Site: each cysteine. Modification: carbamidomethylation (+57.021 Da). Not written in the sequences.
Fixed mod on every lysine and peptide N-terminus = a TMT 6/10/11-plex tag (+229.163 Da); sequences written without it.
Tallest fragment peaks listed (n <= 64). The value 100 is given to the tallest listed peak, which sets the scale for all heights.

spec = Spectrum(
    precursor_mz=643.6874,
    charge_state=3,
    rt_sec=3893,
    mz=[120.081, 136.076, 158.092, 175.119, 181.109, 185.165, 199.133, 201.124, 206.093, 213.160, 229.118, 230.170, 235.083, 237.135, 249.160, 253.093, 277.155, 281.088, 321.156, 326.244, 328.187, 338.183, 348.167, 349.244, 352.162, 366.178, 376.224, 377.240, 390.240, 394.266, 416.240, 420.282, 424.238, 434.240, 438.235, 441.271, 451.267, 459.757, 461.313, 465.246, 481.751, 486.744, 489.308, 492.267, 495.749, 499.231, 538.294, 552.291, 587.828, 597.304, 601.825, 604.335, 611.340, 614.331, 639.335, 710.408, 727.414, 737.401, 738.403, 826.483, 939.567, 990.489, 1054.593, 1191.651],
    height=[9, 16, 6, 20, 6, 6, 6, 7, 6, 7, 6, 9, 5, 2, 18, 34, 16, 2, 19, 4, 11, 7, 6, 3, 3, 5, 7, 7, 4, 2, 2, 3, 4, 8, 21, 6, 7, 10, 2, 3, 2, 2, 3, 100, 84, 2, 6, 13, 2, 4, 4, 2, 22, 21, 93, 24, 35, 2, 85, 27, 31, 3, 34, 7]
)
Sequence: FDFVHDLVLYLYR - near certain
Mods: only the fixed ones; Elemental formula: C92[13C]4H138N19[15N]O22; Matched intensity: 93%; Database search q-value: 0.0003; Taxon: Rattus norvegicus; Precursor neutral mass: 1928.040 Da
Marked peaks: 120.08 (immonium F); 136.08 (immonium Y); 158.09 (y1-NH3); 175.12 (y1); 185.17 (internal LV-CO); 201.12 (internal DL-CO); 213.16 (internal LV); 229.12 (internal DL); 230.17 (intact tag); 237.14 (internal VH); 249.16 (internal LY-CO); 253.09 (internal HD); 277.16 (internal LY); 321.16 (y2-NH3); 326.24 (internal LVL); 328.19 (internal DLV); 338.18 (y2); 349.24 (a1); 352.16 (internal VHD); 366.18 (internal HDL); 376.22 (internal VLY); 377.24 (b1); 390.24 (internal LYL); 434.24 (y3-NH3); 438.24 (b5^2+); 441.27 (internal DLVL); 451.27 (y3); 465.25 (internal VHDL); 486.74 (b6-H2O^2+); 489.31 (internal LVLY); 492.27 (b2); 495.75 (b6^2+); 499.23 (internal DFVH); 552.29 (b7^2+); 597.30 (y4-NH3); 601.83 (b8^2+); 611.34 (a3); 614.33 (y4); 639.34 (b3); 710.41 (a4); 727.41 (y5); 738.40 (b4); 826.48 (y6); 939.57 (y7); 990.49 (b6); 1054.59 (y8); 1191.65 (y9)

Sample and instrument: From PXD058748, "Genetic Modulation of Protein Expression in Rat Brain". Source species: Rattus norvegicus. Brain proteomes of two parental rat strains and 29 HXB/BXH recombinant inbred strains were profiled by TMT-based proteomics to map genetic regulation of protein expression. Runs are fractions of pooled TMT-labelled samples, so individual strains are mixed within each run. Sample conditions: material: whole brain. The proteins had been digested by trypsin. The spectra come from Orbitrap Fusion, and fragmentation was by HCD.